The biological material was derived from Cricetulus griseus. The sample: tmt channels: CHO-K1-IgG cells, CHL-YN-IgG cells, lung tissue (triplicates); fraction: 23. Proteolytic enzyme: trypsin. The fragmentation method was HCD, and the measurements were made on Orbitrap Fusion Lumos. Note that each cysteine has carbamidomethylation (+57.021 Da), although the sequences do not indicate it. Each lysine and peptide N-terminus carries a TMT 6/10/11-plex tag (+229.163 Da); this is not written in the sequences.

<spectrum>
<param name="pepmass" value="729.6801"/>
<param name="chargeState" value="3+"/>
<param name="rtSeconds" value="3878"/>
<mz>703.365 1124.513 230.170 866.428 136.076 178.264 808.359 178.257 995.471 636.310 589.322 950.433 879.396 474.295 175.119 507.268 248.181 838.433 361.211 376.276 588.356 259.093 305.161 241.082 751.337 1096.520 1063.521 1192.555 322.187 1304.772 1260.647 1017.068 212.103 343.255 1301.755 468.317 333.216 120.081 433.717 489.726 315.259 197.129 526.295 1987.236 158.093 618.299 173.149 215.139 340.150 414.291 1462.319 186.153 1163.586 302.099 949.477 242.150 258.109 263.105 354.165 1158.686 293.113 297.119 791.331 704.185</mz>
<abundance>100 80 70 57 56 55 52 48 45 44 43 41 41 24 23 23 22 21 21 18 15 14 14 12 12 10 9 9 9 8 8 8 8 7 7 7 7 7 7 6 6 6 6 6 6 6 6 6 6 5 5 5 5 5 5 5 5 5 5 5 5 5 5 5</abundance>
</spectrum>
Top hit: MLDNYEEIAAGDEGQFR
Certainty: near certain, 99%
Molecular formula: C91[13C]4H144N23[15N]O33S
Calculated mass: 2186.0153 Da
Matched intensity: 73%
Cleavages seen: 15 of 16
Fragment ions: 120.081 imm. F, 136.076 imm. Y, 158.093 y1-NH3+, 175.119 y1+, 230.170 cleaved tag, 241.082 internal-EE-H2O, 259.093 internal-EE, 293.113 internal-YE, 302.099 internal-GDE, 305.161 y2-NH3+, 322.187 y2+, 333.216 a1+, 361.211 b1+, 474.295 b2+, 507.268 y4+, 589.322 b3+, 618.299 y5-H2O+, 636.310 y5+, 703.365 b4+, 751.337 y6+, 791.331 y7-NH3+, 808.359 y7+, 838.433 a5+, 866.428 b5+, 879.396 y8+, 950.433 y9+, 995.471 b6+, 1063.521 y10+, 1096.520 a7+, 1124.513 b7+, 1192.555 y11+